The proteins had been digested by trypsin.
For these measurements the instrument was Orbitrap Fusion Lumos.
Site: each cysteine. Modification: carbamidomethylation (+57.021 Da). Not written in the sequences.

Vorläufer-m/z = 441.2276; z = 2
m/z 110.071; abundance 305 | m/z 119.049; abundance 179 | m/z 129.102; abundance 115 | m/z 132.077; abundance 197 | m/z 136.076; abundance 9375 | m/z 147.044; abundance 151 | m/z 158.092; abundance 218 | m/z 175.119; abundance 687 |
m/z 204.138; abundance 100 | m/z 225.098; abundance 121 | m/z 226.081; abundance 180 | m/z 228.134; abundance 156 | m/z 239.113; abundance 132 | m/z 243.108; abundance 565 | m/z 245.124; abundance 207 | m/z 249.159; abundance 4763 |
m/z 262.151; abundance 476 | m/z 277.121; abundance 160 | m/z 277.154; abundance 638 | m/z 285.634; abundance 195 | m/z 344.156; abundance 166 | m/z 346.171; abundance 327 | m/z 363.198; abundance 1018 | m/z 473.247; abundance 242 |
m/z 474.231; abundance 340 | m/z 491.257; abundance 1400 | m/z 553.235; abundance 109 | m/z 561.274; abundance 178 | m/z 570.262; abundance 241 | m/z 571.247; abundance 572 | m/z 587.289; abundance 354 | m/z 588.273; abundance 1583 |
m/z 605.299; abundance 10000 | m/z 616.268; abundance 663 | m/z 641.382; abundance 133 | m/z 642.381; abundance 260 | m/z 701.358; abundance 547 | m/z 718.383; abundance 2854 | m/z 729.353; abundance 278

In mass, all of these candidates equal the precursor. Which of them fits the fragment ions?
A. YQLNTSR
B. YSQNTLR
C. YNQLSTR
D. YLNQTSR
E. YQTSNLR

Answer: D

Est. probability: 0.99
Identified fragments:
m/z 605.299: y(5)
m/z 136.076: imm Y
m/z 249.159: a(2)
m/z 718.383: y(6)
m/z 588.273: y(5)-NH3
m/z 491.257: y(4)
m/z 363.198: y(3)
m/z 175.119: y(1)
m/z 277.154: b(2)
m/z 243.108: int. NQ
m/z 701.358: y(6)-NH3
m/z 262.151: y(2)
m/z 587.289: y(5)-H2O
m/z 474.231: y(4)-NH3
m/z 346.171: y(3)-NH3
m/z 473.247: y(4)-H2O
m/z 158.092: y(1)-NH3
m/z 245.124: y(2)-NH3
m/z 344.156: int. NQT
m/z 228.134: int. LN